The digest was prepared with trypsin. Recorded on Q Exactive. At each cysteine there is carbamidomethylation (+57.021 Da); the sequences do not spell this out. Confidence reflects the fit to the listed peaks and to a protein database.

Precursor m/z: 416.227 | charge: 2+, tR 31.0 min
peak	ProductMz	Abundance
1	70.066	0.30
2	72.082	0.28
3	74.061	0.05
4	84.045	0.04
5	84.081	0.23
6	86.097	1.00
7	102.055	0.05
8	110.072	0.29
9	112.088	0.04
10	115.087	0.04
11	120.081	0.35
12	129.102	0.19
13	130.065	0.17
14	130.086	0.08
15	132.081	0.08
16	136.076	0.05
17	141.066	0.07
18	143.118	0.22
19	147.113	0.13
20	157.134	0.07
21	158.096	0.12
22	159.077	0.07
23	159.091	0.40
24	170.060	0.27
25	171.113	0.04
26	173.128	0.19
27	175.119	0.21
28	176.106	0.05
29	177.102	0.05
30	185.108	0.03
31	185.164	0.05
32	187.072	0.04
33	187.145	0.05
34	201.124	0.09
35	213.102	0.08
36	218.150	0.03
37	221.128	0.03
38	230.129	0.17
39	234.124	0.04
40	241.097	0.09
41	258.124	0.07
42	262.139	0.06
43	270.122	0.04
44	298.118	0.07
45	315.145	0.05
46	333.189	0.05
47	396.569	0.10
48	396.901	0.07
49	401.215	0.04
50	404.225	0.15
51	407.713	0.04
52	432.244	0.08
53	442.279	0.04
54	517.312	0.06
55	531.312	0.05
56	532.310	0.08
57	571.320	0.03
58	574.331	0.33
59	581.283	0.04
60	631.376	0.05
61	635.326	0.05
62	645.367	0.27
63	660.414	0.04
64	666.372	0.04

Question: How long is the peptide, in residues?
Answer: The peptide is 8 residues long.

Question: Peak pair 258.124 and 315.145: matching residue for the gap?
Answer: Peak-to-peak difference 57.021; matches glycine (G), residue mass 57.021.

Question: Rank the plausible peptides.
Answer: WAGIAGTR
P(correct): 98%
Lower-ranked matches: -

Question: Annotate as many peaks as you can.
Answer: y1 (175.119), y3 (333.189), y4 (404.225), y5 (517.312), y6 (574.331), y7 (645.367), b2 (258.124), b3 (315.145), a2 (230.129), p-NH3^2+ (407.713), imm T (74.061), imm L/I (86.097), imm R-NH3 (112.088), imm W (159.091)

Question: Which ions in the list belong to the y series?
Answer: y1, y3, y4, y5, y6 and y7.